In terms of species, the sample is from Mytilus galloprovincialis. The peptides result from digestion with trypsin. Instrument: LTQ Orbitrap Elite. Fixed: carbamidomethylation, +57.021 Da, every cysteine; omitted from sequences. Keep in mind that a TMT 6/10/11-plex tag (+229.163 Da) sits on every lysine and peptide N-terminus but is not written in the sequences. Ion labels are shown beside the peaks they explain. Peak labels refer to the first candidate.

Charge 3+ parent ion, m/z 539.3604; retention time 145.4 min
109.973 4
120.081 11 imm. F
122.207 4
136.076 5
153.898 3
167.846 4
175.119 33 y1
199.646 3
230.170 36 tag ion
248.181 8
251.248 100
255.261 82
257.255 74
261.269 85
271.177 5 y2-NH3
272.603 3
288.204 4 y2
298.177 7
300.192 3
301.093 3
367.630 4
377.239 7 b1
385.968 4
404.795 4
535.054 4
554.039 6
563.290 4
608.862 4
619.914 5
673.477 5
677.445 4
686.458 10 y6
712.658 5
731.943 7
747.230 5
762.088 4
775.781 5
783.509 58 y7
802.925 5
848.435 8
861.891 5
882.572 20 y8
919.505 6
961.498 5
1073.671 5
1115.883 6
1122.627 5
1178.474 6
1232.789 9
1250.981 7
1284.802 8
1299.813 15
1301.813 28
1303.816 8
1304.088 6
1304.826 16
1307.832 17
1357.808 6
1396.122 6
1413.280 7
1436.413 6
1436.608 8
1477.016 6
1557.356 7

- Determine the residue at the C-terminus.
  Arginine, R.

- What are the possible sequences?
  1. FKVPSIVVLR | secure, 99%

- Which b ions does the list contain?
  b1.

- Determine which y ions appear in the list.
  y1, y2, y6, y7 and y8.

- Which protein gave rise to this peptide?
  Thioredoxin domain-containing protein (MGAL_10B068796, A0A8B6HM16), residues 620 to 629.

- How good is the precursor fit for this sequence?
  Theoretical m/z = 539.3603, thus error = +0.2 ppm.